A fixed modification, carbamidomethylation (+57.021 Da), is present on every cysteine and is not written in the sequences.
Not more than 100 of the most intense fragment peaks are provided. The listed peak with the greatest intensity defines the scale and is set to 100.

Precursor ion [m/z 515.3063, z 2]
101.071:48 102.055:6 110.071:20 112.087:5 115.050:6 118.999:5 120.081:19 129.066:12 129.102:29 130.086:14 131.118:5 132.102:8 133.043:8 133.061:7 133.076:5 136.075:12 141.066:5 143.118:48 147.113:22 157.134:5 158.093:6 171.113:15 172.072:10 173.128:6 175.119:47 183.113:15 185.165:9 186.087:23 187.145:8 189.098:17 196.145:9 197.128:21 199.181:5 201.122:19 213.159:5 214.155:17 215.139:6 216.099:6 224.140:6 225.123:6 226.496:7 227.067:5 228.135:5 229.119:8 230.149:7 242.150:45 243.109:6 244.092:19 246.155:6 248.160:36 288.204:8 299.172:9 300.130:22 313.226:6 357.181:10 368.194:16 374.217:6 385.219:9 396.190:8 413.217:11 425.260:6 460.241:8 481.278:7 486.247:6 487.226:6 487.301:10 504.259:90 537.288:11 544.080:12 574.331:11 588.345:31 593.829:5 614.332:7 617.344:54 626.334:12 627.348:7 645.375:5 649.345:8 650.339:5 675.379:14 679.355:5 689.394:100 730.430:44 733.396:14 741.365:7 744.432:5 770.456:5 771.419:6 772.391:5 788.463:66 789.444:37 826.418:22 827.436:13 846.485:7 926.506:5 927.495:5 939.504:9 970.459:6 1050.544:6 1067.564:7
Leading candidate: AGIVTTLQAR
Conf.: firm
Chemical formula: C44H80N14O14 | Share of listed intensity explained: 28% | Bond coverage: 8 of 9 | Protein: DNA replication licensing factor MCM2 (MCM2, P29469) | Organism: Saccharomyces cerevisiae | Observed mass: 1028.598 Da
Annotation:
101.07,a2+
112.09,imm. R-NH3
129.07,b2+
158.09,y1-NH3+
175.12,y1+
214.16,a3+
224.14,b3-H2O+
242.15,b3+
246.16,y2+
374.22,y3+
487.30,y4+
588.35,y5+
689.39,y6+
770.46,y7-H2O+
788.46,y7+

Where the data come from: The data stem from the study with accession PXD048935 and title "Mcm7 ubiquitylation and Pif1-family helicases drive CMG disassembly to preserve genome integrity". The biological source of the sample is Saccharomyces cerevisiae. Sample conditions: strain: W303 background; material: cell extract immunoprecipitate; time: mid S-phase; extract: IgG immunoprecipitation, gel lane cut into 40 slices. Protease: trypsin. Which instrument? Orbitrap Exploris 480.